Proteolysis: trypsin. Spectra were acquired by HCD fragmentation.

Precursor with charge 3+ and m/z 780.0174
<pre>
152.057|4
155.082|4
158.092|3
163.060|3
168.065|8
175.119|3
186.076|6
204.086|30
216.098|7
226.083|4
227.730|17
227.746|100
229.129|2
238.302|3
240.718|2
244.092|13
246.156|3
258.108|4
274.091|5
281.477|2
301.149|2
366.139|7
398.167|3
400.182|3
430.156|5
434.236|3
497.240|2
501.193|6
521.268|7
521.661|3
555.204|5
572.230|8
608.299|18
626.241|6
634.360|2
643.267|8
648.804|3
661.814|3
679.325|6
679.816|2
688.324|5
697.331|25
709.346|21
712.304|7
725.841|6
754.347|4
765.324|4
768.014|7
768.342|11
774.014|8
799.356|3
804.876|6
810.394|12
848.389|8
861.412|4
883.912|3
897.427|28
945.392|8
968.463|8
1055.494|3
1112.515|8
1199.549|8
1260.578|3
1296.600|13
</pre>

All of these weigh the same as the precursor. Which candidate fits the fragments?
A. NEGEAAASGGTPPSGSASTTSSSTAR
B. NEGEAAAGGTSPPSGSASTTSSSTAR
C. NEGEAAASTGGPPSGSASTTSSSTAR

C = NEGEAAASTGGPPSGSASTTSSSTAR. Matched b and y fragment ions: 24 for A, 23 for B and 26 for C.

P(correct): 99%
Explained peaks: 155.082: int(GP), 158.092: y1-17, 175.119: y1, 216.098: a2, 226.083: b2-18, 229.129: y2-17, 244.092: b2, 246.156: y2, 258.108: int(GEA), 301.149: int(AAAS), 400.182: int(PSGSA), 430.156: b4, 434.236: y4, 501.193: b5, 521.268: y5, 555.204: b6-17, 572.230: b6, 608.299: y6, 626.241: b7-17, 643.267: b7, 648.804: y14(2+), 688.324: y15-18(2+), 697.331: y15(2+), 709.346: y7, 725.841: y16(2+), 754.347: y17(2+), 774.014: p-18(3+), 804.876: y18(2+), 810.394: y8, 848.389: y19(2+), 883.912: y20(2+), 897.427: y9, 945.392: b11, 968.463: y10, 1055.494: y11, 1112.515: y12, 1199.549: y13, 1296.600: y14